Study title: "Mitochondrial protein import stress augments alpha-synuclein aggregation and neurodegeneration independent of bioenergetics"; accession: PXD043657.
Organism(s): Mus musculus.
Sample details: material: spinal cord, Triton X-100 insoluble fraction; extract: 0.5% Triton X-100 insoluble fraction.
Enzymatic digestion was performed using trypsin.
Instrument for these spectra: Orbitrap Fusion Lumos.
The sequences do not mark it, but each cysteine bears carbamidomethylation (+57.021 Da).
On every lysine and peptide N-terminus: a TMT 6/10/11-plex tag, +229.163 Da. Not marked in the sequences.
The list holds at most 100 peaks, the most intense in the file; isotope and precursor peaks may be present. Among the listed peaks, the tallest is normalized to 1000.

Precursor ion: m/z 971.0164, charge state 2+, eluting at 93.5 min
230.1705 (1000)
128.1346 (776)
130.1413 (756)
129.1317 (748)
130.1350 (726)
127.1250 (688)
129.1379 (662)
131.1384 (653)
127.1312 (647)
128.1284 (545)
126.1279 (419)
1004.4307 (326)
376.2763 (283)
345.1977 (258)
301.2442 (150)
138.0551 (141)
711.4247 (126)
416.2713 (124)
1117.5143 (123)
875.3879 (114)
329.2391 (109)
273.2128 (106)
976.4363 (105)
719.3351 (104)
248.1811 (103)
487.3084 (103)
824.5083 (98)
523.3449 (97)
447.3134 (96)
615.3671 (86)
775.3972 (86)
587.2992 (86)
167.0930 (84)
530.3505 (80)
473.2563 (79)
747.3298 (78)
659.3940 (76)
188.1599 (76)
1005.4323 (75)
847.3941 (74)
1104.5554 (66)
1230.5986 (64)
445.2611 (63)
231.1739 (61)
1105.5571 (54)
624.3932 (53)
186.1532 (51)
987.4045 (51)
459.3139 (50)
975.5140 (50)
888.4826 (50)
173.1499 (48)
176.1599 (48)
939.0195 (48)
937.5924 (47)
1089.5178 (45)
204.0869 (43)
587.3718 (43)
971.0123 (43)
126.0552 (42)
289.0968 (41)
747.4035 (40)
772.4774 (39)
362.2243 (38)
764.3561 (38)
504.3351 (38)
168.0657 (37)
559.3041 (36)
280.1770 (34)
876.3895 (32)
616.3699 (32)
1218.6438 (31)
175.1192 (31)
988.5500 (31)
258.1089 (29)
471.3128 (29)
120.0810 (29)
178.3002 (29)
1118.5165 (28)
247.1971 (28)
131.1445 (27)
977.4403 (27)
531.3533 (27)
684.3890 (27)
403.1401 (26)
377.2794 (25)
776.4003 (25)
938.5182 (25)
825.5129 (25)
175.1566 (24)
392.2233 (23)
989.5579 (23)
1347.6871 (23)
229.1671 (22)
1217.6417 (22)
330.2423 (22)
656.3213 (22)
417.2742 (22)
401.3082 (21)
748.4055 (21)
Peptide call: DQNCQEILSTFK
Confidence in the match: secure
Modified residues: only the fixed ones
Calculated monoisotopic mass: 1940.0079 Da
Mass error: +5.3 ppm
Explained intensity: 78%
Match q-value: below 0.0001
Source protein: ADP-ribosyl cyclase/cyclic ADP-ribose hydrolase 1 (Cd38, P56528)
Position in protein: 83-94
Measured neutral mass: 1940.018 Da
Ion assignments:
mz,ion
120.0810,imm(F)
126.1279,reporter ion
127.1250,reporter ion
127.1312,reporter ion
128.1284,reporter ion
128.1346,reporter ion
129.1317,reporter ion
129.1379,reporter ion
130.1350,reporter ion
130.1413,reporter ion
131.1384,reporter ion
131.1445,reporter ion
230.1705,intact tag
231.1739,intact tag isotope
345.1977,b1
376.2763,y1
377.2794,y1 isotope
403.1401,int(QNC)
445.2611,a2
473.2563,b2
523.3449,y2
559.3041,a3
587.2992,b3
624.3932,y3
711.4247,y4
719.3351,a4
747.3298,b4
824.5083,y5
825.5129,y5 isotope
847.3941,a5
875.3879,b5
876.3895,b5 isotope
937.5924,y6
971.0123,prec^2+
976.4363,a6
977.4403,a6 isotope
987.4045,b6-NH3
1004.4307,b6
1005.4323,b6 isotope
1089.5178,a7
1117.5143,b7
1118.5165,b7 isotope
1230.5986,b8